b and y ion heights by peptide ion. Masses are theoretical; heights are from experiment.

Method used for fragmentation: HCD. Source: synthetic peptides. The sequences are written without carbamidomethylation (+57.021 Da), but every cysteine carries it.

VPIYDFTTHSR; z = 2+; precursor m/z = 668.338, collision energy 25
175.119	1 "y1+"
197.128	16 "b2+"
262.151	3 "y2+"
310.213	7 "b3+"
399.210	2 "y3+"
473.276	4 "b4+"
500.258	3 "y4+"
513.736	7 "y8++"
570.278	10 "y9++"
588.303	5 "b5+"
601.305	6 "y5+"
618.804	100 "y10++"
735.371	1 "b6+"
748.374	11 "y6+"
863.401	17 "y7+"
1026.464	34 "y8+"
1139.548	17 "y9+"
1236.601	3 "y10+"

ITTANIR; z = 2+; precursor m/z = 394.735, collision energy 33
175.119	51 "y1+"
215.139	10 "b2+"
288.203	7 "y2+"
402.246	10 "y3+"
473.283	21 "y4+"
501.267	2 "b5+"
574.331	100 "y5+"
675.378	83 "y6+"

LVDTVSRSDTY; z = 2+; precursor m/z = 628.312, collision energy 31
182.081	9 "y1+"
213.160	30 "b2+"
283.129	5 "y2+"
328.187	9 "b3+"
429.234	6 "b4+"
641.289	4 "y5+"
728.321	29 "y6+"
771.436	2 "b7+"
827.389	18 "y7+"
928.437	22 "y8+"
973.495	7 "b9+"
1043.464	100 "y9+"
1074.543	4 "b10+"
1142.532	10 "y10+"

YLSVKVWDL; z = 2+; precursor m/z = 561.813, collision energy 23
132.102	7 "y1+"
247.129	10 "y2+"
277.155	40 "b2+"
364.187	4 "b3+"
433.208	2 "y3+"
496.266	6 "b8++"
660.372	8 "y5+"
690.419	5 "b6+"
759.440	8 "y6+"
846.472	100 "y7+"
876.498	9 "b7+"
959.556	8 "y8+"
991.525	12 "b8+"

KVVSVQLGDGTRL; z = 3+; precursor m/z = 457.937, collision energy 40
132.102	7 "y1+"
228.171	6 "b2+"
288.203	5 "y2+"
327.239	14 "b3+"
389.251	6 "y3+"
414.271	27 "b4+"
446.272	100 "y4+"
513.340	39 "b5+"
561.299	23 "y5+"
618.321	95 "y6+"
641.398	16 "b6+"
731.405	27 "y7+"
859.463	1 "y8+"

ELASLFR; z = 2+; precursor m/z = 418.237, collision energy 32
175.119	22 "y1+"
243.134	7 "b2+"
322.187	35 "y2+"
435.271	36 "y3+"
522.303	79 "y4+"
593.341	100 "y5+"
706.425	5 "y6+"

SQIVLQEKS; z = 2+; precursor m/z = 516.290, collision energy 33
106.050	3 "y1+"
216.098	100 "b2+"
234.145	10 "y2+"
329.182	21 "b3+"
363.187	10 "y3+"
428.250	5 "b4+"
463.769	5 "b8++"
491.246	9 "y4+"
541.334	1 "b5+"
604.330	28 "y5+"
703.398	32 "y6+"
816.483	38 "y7+"

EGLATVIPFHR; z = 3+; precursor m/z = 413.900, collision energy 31
175.119	16 "y1+"
187.071	3 "b2+"
278.653	30 "y4++"
300.155	2 "b3+"
312.178	6 "y2+"
335.195	6 "y5++"
459.246	12 "y3+"
472.240	1 "b5+"
556.299	100 "y4+"
669.383	13 "y5+"
768.452	4 "y6+"
869.499	1 "y7+"

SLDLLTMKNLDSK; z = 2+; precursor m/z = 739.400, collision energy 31
147.113	30 "y1+"
201.123	39 "b2+"
234.145	57 "y2+"
316.150	100 "b3+"
349.172	14 "y3+"
429.234	38 "b4+"
462.256	9 "y4+"
468.745	8 "y8++"
525.287	6 "y9++"
542.318	11 "b5+"
576.299	23 "y5+"
581.829	19 "y10++"
639.342	23 "y11++"
643.366	6 "b6+"
695.884	7 "y12++"
704.394	22 "y6+"
835.434	24 "y7+"
936.482	73 "y8+"
1016.544	5 "b9+"
1049.566	30 "y9+"
1129.629	7 "b10+"
1162.650	15 "y10+"
1244.656	19 "b11+"
1277.677	22 "y11+"

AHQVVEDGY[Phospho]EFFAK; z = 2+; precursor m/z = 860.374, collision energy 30
147.113	15 "y1+"
209.103	100 "b2+"
218.150	9 "y2+"
337.162	90 "b3+"
365.218	8 "y3+"
436.230	38 "b4+"
512.287	9 "y4+"
535.299	6 "b5+"
664.341	8 "b6+"
824.856	16 "y13++"
941.380	30 "y7+"
1056.407	24 "y8+"
1185.450	21 "y9+"
1208.462	7 "b10+"
1284.518	48 "y10+"

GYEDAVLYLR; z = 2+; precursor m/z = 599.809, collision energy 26
175.119	12 "y1+"
221.092	66 "b2+"
288.203	18 "y2+"
350.135	12 "b3+"
451.266	55 "y3+"
465.162	10 "b4+"
489.766	2 "y8++"
536.199	17 "b5+"
564.350	100 "y4+"
571.298	2 "y9++"
635.267	11 "b6+"
663.419	64 "y5+"
734.456	40 "y6+"
748.351	4 "b7+"
849.483	82 "y7+"
911.415	1 "b8+"
978.525	68 "y8+"

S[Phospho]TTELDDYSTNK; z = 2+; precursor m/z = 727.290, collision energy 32
147.113	23 "y1+"
261.156	41 "y2+"
269.053	13 "b2+"
362.203	30 "y3+"
370.101	4 "b3+"
449.235	40 "y4+"
478.222	6 "y8++"
499.144	3 "b4+"
593.267	4 "y10++"
612.299	48 "y5+"
842.353	87 "y7+"
955.437	100 "y8+"
1084.479	37 "y9+"
1185.527	16 "y10+"